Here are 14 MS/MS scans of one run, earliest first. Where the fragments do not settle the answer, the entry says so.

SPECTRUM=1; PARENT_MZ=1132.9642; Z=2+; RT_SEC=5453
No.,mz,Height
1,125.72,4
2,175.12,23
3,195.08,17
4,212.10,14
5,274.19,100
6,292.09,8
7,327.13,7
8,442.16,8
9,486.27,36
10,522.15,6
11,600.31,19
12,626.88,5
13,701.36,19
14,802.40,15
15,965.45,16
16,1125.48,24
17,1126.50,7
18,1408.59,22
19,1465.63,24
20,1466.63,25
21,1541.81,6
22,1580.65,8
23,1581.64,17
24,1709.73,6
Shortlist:
1. NPDNDEN[Deamidated]GPWC[Carbamidomethyl]YTTNPDVR (0.70)
2. NPDN[Deamidated]DENGPWC[Carbamidomethyl]YTTNPDVR (0.20)
Ions assigned under the best match: 175.12 y1, 274.19 y2, 486.27 y4, 600.31 y5, 701.36 y6, 802.40 y7, 965.45 y8, 1125.48 y9, 1465.63 y12, 1709.73 y14, 212.10 b2, 327.13 b3, 195.08 b2-NH3, 442.16 int. PDND, 1466.63 y12 iso1

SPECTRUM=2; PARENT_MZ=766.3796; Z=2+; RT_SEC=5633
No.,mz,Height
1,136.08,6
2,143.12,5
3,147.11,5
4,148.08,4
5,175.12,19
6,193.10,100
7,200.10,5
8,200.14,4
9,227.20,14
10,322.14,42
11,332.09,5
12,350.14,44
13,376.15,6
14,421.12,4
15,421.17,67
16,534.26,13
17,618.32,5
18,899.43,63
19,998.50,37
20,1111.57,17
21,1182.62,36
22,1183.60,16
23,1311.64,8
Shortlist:
1. [Carbamidomethyl]-YEALVGSHESNIR (0.45)
2. YE[Carbamidomethyl]ALVGSHESNIR (0.30)
Positional isomers that this scan does not fully resolve.
Ions assigned under the best match: 175.12 y1, 618.32 y5, 899.43 y8, 998.50 y9, 1182.62 y11, 350.14 b2, 421.17 b3, 534.26 b4, 193.10 a1, 322.14 a2, 136.08 Y immonium

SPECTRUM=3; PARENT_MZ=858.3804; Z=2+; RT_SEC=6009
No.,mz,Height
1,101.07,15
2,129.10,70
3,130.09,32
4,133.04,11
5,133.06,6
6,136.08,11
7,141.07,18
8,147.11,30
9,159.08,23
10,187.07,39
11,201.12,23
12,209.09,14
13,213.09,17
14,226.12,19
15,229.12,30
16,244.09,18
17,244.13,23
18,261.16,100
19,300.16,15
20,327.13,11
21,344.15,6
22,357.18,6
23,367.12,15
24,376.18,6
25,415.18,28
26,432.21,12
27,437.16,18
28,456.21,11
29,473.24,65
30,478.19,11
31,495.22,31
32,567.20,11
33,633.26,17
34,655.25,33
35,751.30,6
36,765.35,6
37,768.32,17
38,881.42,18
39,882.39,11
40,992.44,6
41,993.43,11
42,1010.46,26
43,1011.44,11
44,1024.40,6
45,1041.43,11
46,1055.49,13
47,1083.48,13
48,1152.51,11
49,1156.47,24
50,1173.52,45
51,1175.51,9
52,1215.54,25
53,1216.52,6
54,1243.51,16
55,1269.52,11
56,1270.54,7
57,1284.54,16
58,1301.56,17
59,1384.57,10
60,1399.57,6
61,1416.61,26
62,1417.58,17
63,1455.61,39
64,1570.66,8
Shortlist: no confident match

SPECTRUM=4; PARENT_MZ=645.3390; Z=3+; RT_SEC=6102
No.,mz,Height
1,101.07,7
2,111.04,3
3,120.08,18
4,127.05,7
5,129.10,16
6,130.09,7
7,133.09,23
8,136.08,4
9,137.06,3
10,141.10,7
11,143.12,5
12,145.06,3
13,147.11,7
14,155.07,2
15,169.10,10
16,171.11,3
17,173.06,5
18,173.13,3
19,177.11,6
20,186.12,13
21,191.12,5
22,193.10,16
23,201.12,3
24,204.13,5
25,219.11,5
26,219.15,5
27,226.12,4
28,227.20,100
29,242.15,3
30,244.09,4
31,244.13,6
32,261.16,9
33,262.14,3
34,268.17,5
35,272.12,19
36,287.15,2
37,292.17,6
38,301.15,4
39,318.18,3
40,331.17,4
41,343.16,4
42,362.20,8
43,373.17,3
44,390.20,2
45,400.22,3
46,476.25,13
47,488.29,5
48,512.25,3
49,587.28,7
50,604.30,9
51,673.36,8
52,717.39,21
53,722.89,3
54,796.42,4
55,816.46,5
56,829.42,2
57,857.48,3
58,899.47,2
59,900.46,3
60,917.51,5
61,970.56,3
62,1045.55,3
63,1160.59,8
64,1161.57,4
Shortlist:
1. GDVAFVK[Carbamidomethyl]DQTVLQNTGGK (0.65)
2. GDVAFVKD[Carbamidomethyl]QTVLQNTGGK (0.05)
Positional isomers that this scan does not fully resolve.
Ions assigned under the best match: 147.11 y1, 204.13 y2, 261.16 y3, 362.20 y4, 476.25 y5, 604.30 y6, 717.39 y7, 816.46 y8, 917.51 y9, 1045.55 y10, 1160.59 y11, 673.36 y12(2+), 722.89 y13(2+), 796.42 y14(2+), 173.06 b2, 272.12 b3, 343.16 b4, 129.10 y1-H2O, 130.09 y1-NH3, 186.12 y2-H2O, 587.28 y6-NH3, 400.22 y8-NH3(2+), 900.46 y9-NH3, 145.06 a2, 244.13 a3, 318.18 int. VAF, 101.07 Q immonium, 120.08 F immonium

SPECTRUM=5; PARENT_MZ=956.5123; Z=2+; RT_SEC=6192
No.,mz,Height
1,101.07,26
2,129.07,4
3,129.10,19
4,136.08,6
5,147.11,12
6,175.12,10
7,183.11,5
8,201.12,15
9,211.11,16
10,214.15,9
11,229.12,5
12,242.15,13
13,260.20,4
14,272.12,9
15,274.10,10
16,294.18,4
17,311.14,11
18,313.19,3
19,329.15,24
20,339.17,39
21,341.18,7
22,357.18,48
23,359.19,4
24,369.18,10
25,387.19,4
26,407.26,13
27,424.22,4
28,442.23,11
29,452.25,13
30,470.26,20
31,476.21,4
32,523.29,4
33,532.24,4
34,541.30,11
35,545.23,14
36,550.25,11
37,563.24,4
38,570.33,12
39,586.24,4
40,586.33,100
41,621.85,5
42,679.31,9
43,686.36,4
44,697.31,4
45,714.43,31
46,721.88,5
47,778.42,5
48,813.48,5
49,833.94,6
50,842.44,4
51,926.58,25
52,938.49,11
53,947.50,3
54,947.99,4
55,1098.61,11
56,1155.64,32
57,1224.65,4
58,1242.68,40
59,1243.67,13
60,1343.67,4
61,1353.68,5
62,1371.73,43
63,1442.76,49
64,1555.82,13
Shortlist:
1. EVQLAESGGDLVKPGGSLR (0.75)
Ions assigned: 175.12 y1, 586.33 y6, 714.43 y7, 813.48 y8, 926.58 y9, 1098.61 y11, 1155.64 y12, 1242.68 y13, 621.85 y13(2+), 1371.73 y14, 686.36 y14(2+), 1442.76 y15, 721.88 y15(2+), 1555.82 y16, 778.42 y16(2+), 229.12 b2, 357.18 b3, 470.26 b4, 541.30 b5, 1224.65 y13-H2O, 833.94 y17-NH3(2+), 211.11 b2-H2O, 339.17 b3-H2O, 452.25 b4-H2O, 523.29 b5-H2O, 201.12 a2, 947.50 precursor-H2O(2+), 947.99 precursor-NH3(2+), 214.15 int. QL-CO, 242.15 int. QL, 274.10 int. ESG, 313.19 int. QLA, 442.23 int. QLAE, 101.07 Q immonium

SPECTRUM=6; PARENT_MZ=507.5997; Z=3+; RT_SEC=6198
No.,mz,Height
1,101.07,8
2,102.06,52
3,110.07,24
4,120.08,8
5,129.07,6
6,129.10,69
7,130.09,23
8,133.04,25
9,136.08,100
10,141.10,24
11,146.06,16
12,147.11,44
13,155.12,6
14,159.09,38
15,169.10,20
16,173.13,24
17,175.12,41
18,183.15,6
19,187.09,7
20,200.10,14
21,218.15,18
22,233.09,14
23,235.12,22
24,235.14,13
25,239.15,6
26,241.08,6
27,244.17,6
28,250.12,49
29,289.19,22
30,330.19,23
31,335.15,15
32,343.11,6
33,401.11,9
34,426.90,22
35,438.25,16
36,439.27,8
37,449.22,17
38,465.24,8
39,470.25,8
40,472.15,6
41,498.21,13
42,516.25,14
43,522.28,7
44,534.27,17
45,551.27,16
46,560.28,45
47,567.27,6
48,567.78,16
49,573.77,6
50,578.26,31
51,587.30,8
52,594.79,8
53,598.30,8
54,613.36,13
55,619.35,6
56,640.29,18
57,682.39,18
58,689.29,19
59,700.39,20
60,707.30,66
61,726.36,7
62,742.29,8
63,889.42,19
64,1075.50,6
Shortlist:
1. KQLSVGSIEEC[Carbamidomethyl]AAK at M+1 (0.99)
Chemical formula: C63H110N18O23S | Calculated mass: 1518.7712 Da | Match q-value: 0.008
Ions assigned: 147.11 y1, 218.15 y2, 289.19 y3, 449.22 y4, 578.26 y5, 707.30 y6, 613.36 b6, 700.39 b7, 129.10 y1-H2O, 130.09 y1-NH3, 689.29 y6-H2O, 889.42 y8-H2O, 567.27 y11-NH3(2+), 239.15 b2-H2O, 120.08 b2-H2O(2+), 439.27 b4-H2O, 682.39 b7-H2O, 101.07 Q immonium, 102.06 E immonium, 133.04 C(cam) immonium

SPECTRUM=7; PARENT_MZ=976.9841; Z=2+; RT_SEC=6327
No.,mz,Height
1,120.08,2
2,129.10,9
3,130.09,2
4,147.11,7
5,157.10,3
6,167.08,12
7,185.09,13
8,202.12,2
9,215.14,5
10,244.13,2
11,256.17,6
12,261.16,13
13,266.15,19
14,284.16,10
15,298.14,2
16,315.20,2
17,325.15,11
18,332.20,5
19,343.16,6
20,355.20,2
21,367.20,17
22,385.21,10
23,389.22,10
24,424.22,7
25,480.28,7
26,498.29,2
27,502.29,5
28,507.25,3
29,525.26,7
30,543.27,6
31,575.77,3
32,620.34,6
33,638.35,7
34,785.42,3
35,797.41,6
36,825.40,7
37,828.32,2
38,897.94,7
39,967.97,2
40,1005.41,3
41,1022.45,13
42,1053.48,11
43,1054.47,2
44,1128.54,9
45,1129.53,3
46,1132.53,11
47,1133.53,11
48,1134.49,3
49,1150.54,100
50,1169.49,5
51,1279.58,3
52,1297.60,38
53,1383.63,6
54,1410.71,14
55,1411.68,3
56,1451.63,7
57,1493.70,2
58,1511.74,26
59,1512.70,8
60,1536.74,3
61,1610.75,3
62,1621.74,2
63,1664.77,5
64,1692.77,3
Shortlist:
1. ASPSVTLFPPSSEELGANK, carrying a sodium ion in place of a proton (+21.982 Da) at an undetermined site (0.90)
Ions assigned: 147.11 y1, 261.16 y2, 332.20 y3, 389.22 y4, 502.29 y5, 1053.48 y10, 1150.54 y11, 575.77 y11(2+), 1297.60 y12, 1410.71 y13, 1511.74 y14, 897.94 y17(2+), 343.16 b4, 543.27 b6, 1621.74 b16, 129.10 y1-H2O, 130.09 y1-NH3, 244.13 y2-NH3, 1132.53 y11-H2O, 1133.53 y11-NH3, 1279.58 y12-H2O, 1493.70 y14-H2O, 325.15 b4-H2O, 424.22 b5-H2O, 525.26 b6-H2O, 638.35 b7-H2O, 785.42 b8-H2O, 967.97 precursor-H2O(2+), 157.10 int. SP-CO, 167.08 int. SP-H2O, 185.09 int. SP, 215.14 int. TL, 266.15 int. PSV-H2O, 284.16 int. PSV, 385.21 int. PSVT, 498.29 int. PSVTL, 120.08 F immonium

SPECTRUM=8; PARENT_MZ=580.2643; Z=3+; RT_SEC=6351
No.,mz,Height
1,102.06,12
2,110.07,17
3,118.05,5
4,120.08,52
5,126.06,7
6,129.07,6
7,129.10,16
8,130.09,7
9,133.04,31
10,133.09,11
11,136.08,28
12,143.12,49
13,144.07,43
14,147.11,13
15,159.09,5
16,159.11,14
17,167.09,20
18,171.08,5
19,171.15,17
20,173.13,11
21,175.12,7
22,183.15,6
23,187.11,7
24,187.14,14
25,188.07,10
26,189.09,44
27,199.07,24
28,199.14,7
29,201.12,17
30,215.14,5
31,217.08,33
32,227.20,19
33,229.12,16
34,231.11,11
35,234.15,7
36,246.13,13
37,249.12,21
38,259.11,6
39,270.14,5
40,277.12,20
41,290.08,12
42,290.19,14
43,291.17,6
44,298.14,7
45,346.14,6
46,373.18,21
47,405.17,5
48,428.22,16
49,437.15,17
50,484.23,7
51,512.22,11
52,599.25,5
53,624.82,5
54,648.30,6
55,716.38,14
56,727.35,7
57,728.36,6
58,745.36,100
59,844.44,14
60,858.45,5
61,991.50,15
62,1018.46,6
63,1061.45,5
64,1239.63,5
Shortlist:
1. DTVEFEC[Carbamidomethyl]IPGYH[Carbamidomethyl]SK (0.70)
Ions assigned: 147.11 y1, 234.15 y2, 428.22 y3, 648.30 y5, 745.36 y6, 373.18 y6(2+), 858.45 y7, 1018.46 y8, 217.08 b2, 129.10 y1-H2O, 130.09 y1-NH3, 727.35 y6-H2O, 199.07 b2-H2O, 298.14 b3-H2O, 189.09 a2, 173.13 int. TV-CO, 201.12 int. TV, 229.12 int. VE, 249.12 int. EF-CO, 259.11 int. EF-H2O, 277.12 int. EF, 290.08 int. EC[Carbamidomethyl], 437.15 int. FEC[Carbamidomethyl], 512.22 int. PGYH[Carbamidomethyl], 599.25 int. PGYH[Carbamidomethyl]S, 102.06 E immonium, 110.07 H immonium, 120.08 F immonium, 133.04 C(cam) immonium, 136.08 Y immonium

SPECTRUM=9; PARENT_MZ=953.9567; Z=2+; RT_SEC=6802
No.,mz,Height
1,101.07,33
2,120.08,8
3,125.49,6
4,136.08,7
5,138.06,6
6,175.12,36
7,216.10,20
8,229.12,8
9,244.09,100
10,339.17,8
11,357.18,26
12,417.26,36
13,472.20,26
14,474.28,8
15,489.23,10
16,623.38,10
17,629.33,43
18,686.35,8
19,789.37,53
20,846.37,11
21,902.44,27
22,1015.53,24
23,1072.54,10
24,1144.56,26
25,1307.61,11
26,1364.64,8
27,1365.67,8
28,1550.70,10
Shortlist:
1. [Carbamidomethyl]-ADLDQYELLC[Carbamidomethyl]PDNKR (0.60)
2. AD[Carbamidomethyl]LDQYELLC[Carbamidomethyl]PDNKR (0.15)
Positional isomers that this scan does not fully resolve.
Ions assigned under the best match: 175.12 y1, 417.26 y3, 629.33 y5, 789.37 y6, 902.44 y7, 1015.53 y8, 1144.56 y9, 1550.70 y12, 244.09 b2, 357.18 b3, 472.20 b4, 339.17 b3-H2O, 101.07 a1, 216.10 a2, 229.12 int. DL, 136.08 Y immonium

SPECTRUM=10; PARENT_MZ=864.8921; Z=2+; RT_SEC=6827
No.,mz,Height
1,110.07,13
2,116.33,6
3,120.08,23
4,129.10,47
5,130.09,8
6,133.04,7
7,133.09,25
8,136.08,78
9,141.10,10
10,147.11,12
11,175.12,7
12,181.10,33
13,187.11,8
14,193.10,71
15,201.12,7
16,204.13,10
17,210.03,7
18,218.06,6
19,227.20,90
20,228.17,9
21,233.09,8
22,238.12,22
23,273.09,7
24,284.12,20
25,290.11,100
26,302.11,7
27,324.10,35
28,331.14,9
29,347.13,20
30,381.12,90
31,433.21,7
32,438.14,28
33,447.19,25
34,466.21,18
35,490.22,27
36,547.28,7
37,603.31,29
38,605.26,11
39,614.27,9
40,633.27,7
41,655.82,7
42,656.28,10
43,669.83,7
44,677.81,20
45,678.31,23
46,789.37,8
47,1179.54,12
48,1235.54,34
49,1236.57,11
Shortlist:
1. YC[Carbamidomethyl]GLPGEYWLGND[Carbamidomethyl]K (0.70)
Ions assigned: 147.11 y1, 433.21 y3, 490.22 y4, 603.31 y5, 789.37 y6, 1235.54 y10, 324.10 b2, 381.12 b3, 129.10 y1-H2O, 130.09 y1-NH3, 284.12 int. PGE, 331.14 int. C[Carbamidomethyl]GL, 447.19 int. PGEY, 633.27 int. PGEYW, 133.04 C(cam) immonium, 136.08 Y immonium

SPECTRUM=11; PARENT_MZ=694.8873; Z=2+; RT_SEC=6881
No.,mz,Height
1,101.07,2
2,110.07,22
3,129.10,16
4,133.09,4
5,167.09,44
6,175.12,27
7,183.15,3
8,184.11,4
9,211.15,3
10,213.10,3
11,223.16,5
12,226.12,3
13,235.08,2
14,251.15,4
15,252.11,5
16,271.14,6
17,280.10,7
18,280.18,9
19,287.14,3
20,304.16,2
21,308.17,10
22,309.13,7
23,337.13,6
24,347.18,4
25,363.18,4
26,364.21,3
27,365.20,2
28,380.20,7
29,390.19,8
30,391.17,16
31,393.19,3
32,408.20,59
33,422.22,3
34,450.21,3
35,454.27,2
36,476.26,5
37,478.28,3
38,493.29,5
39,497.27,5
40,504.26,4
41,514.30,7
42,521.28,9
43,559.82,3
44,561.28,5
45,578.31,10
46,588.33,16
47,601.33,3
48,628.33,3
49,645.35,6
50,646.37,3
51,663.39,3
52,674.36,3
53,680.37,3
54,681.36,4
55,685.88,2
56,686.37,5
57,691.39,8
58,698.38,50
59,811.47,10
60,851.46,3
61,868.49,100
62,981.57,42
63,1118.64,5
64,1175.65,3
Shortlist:
1. VNH[Carbamidomethyl]IGLPSPIER (0.55)
2. [Carbamidomethyl]-VNHIGLPSPIER (0.10)
Positional isomers that this scan does not fully resolve.
Ions assigned under the best match: 175.12 y1, 304.16 y2, 514.30 y4, 601.33 y5, 698.38 y6, 811.47 y7, 868.49 y8, 981.57 y9, 1175.65 y10, 588.33 y10(2+), 645.35 y11(2+), 408.20 b3, 521.28 b4, 578.31 b5, 691.39 b6, 287.14 y2-NH3, 497.27 y4-NH3, 680.37 y6-H2O, 681.36 y6-NH3, 851.46 y8-NH3, 390.19 b3-H2O, 391.17 b3-NH3, 504.26 b4-NH3, 561.28 b5-NH3, 674.36 b6-NH3, 380.20 a3, 493.29 a4, 663.39 a6, 685.88 precursor-H2O(2+), 686.37 precursor-NH3(2+), 183.15 int. LP-CO, 211.15 int. LP, 280.18 int. H[Carbamidomethyl]I-CO, 308.17 int. H[Carbamidomethyl]I, 309.13 int. NH[Carbamidomethyl], 365.20 int. H[Carbamidomethyl]IG, 422.22 int. NH[Carbamidomethyl]I, 478.28 int. H[Carbamidomethyl]IGL, 110.07 H immonium

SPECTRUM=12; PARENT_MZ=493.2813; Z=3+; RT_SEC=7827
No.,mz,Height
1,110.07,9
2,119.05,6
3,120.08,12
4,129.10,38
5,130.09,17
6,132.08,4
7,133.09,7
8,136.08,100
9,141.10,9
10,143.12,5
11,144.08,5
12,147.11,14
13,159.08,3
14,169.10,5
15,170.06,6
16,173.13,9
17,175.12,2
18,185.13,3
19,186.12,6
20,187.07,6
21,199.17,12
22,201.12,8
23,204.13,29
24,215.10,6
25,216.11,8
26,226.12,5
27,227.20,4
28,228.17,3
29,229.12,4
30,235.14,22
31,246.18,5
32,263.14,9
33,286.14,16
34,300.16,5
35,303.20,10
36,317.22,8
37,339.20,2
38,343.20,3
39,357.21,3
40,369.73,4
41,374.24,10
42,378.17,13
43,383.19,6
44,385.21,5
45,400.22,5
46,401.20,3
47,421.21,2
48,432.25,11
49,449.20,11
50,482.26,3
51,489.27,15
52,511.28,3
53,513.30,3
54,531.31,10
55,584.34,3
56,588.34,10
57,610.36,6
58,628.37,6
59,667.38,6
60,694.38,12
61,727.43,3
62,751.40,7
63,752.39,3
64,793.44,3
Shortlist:
1. [Carbamidomethyl]-VKDLATVYVDAVK (0.50)
2. VKD[Carbamidomethyl]LATVYVDAVK (0.15)
Positional isomers that this scan does not fully resolve.
Ions assigned under the best match: 147.11 y1, 246.18 y2, 317.22 y3, 432.25 y4, 531.31 y5, 694.38 y6, 793.44 y7, 400.22 b3, 584.34 b5, 343.20 b6(2+), 130.09 y1-NH3, 228.17 y2-H2O, 383.19 b3-NH3, 667.38 b6-H2O, 129.10 a1, 159.08 int. DA-CO, 173.13 int. TV-CO, 185.13 int. LA, 187.07 int. DA, 201.12 int. TV, 215.10 int. VD, 229.12 int. DL, 235.14 int. VY-CO, 263.14 int. VY, 286.14 int. VDA, 300.16 int. DLA, 357.21 int. KDL, 378.17 int. YVD, 385.21 int. VDAV, 449.20 int. YVDA, 136.08 Y immonium

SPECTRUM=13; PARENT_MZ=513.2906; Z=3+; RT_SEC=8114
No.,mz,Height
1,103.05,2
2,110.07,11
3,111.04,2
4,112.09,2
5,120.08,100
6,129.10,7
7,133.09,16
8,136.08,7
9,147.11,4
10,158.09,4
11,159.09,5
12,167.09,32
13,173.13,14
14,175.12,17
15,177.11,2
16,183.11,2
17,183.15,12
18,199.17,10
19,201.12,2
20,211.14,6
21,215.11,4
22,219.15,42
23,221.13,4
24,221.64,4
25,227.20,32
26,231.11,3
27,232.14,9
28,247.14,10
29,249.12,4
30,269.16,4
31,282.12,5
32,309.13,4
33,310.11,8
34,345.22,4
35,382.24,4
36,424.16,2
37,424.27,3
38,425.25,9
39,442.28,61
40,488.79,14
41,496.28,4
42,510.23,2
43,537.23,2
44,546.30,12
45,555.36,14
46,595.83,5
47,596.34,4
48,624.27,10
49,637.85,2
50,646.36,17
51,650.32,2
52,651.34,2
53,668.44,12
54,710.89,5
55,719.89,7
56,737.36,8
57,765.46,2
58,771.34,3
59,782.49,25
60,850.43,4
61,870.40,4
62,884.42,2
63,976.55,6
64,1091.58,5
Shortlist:
1. VFTVDH[Carbamidomethyl]NLLPIGR (0.90)
Chemical formula: C70H112N20O19 | Calculated mass: 1536.8413 Da | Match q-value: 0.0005
Ions assigned: 175.12 y1, 232.14 y2, 345.22 y3, 442.28 y4, 221.64 y4(2+), 555.36 y5, 668.44 y6, 782.49 y7, 976.55 y8, 488.79 y8(2+), 1091.58 y9, 546.30 y9(2+), 595.83 y10(2+), 646.36 y11(2+), 719.89 y12(2+), 247.14 b2, 870.40 b7, 158.09 y1-NH3, 215.11 y2-NH3, 424.27 y4-H2O, 425.25 y4-NH3, 765.46 y7-NH3, 637.85 y11-NH3(2+), 710.89 y12-H2O(2+), 219.15 a2, 173.13 int. TV-CO, 183.11 int. TV-H2O, 183.15 int. LP-CO, 201.12 int. TV, 211.14 int. LP, 221.13 int. FT-CO, 231.11 int. FT-H2O, 249.12 int. FT, 282.12 int. DH[Carbamidomethyl]-CO, 309.13 int. H[Carbamidomethyl]N, 310.11 int. DH[Carbamidomethyl], 424.16 int. DH[Carbamidomethyl]N, 510.23 int. TVDH[Carbamidomethyl], 110.07 H immonium, 112.09 R-NH3 immonium, 120.08 F immonium

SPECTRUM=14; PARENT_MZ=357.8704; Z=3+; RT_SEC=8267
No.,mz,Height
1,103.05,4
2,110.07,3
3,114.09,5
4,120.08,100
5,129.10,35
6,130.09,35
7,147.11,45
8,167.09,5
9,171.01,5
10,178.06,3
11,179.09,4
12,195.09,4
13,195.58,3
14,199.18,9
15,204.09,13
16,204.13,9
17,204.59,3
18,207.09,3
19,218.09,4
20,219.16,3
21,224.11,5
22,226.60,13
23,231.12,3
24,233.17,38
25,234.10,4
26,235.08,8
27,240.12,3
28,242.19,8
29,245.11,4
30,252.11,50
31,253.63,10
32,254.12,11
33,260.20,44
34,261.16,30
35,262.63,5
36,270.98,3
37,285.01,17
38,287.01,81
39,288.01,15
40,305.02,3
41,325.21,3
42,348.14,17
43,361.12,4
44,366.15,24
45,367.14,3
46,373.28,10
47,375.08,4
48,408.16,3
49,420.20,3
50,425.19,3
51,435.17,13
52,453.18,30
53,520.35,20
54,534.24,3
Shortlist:
1. GH[Carbamidomethyl]NSVFLLK (0.45)
2. [Carbamidomethyl]-GHNSVFLLK (0.30)
Positional isomers that this scan does not fully resolve.
Ions assigned under the best match: 147.11 y1, 260.20 y2, 373.28 y3, 520.35 y4, 252.11 b2, 366.15 b3, 453.18 b4, 129.10 y1-H2O, 130.09 y1-NH3, 242.19 y2-H2O, 234.10 b2-H2O, 348.14 b3-H2O, 435.17 b4-H2O, 218.09 b4-H2O(2+), 534.24 b5-H2O, 224.11 a2, 425.19 a4, 233.17 int. FL-CO, 261.16 int. FL, 110.07 H immonium, 120.08 F immonium

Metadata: Sample from Canis lupus familiaris. Pooled serum digested with trypsin, optionally ProteoMiner-enriched or SCX-fractionated (100, 200, 400 mM NH4HCO3); iRT peptides added; nanoLC 120 min gradient, Q Exactive Plus DDA Top10. Sample conditions: material: serum; extract: SCX elution 100 mM NH4HCO3. Proteolysis was carried out with trypsin.